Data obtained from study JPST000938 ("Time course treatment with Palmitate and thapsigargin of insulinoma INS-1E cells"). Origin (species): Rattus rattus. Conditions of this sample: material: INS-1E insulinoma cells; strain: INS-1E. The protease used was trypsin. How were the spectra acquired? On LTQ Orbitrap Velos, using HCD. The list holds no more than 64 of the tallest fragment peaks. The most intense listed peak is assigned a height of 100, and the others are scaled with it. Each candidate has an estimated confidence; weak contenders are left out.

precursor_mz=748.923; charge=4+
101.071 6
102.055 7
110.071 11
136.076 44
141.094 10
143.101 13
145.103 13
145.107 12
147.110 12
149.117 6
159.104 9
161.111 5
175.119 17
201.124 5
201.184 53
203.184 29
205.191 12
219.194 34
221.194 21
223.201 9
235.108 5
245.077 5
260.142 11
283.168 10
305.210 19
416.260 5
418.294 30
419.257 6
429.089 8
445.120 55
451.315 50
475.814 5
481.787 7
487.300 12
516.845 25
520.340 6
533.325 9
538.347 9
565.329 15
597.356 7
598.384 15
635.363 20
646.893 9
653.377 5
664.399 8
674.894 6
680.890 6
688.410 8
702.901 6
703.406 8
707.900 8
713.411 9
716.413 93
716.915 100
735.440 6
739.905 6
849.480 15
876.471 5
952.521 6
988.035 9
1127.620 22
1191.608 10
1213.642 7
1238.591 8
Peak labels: imm Q (101.071), imm E (102.055), whole tag (305.210), b1+ (418.294), y5++ (419.257), y1+ (451.315), y2-H2O+ (520.340), y2+ (538.347), b2+ (565.329), y3-H2O+ (635.363), y3+ (653.377), b3+ (664.399), y11-H2O++ (716.915), b4+ (735.440), b5+ (849.480)
Plausible peptides: {"[+304.2054]-IM[+15.9949]VANIE[-18.0106]EVLQRGEALSALDSK[+304.2054]": 0.10, "[+304.2054]-IM[+15.9949]VANIEE[-18.0106]VLQRGEALSALDSK[+304.2054]": 0.10, "[+304.2054]-IM[+15.9949]VANIEEVLQRGEALS[-18.0106]ALDSK[+304.2054]": 0.05}
The peaks do not settle the modification site.
Observed mass: 2991.663 Da